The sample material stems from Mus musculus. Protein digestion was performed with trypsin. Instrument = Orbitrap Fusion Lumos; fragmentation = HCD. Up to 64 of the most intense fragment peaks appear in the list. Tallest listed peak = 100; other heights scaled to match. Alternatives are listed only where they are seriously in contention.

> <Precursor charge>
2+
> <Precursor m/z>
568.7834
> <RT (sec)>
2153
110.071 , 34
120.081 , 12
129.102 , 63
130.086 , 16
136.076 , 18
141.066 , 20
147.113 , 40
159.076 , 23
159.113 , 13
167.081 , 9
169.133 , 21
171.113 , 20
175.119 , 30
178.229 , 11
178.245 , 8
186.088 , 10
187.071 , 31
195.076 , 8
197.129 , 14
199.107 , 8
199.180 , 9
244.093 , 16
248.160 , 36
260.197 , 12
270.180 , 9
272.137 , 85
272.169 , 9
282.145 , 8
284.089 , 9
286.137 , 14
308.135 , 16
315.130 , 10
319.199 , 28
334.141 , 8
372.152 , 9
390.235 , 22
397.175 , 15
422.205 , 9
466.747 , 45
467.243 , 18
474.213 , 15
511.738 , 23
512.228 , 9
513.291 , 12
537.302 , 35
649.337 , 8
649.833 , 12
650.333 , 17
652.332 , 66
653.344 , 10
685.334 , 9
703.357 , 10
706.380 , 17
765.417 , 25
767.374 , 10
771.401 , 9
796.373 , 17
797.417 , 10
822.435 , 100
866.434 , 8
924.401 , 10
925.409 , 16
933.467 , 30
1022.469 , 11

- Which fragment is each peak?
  [(120.08, "imm. F"), (129.10, "y1-H2O"), (130.09, "y1-NH3"), (147.11, "y1"), (159.08, "a2"), (171.11, "int(GL)"), (186.09, "int(QG)"), (187.07, "b2"), (244.09, "int(DQ)"), (248.16, "y2"), (315.13, "b3"), (319.20, "y3"), (334.14, "int(DFA)"), (372.15, "b4"), (390.24, "y4"), (466.75, "y9-H2O^2+"), (467.24, "y9-NH3^2+"), (537.30, "y5"), (652.33, "y6"), (765.42, "y7"), (822.44, "y8"), (933.47, "y9-NH3")]

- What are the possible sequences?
  ADQGLDFAATK
How sure: almost certain, 99%

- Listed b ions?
  b2, b3 and b4.

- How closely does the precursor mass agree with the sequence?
  That is an error of +1.1 ppm, since the calculated m/z is 568.7828.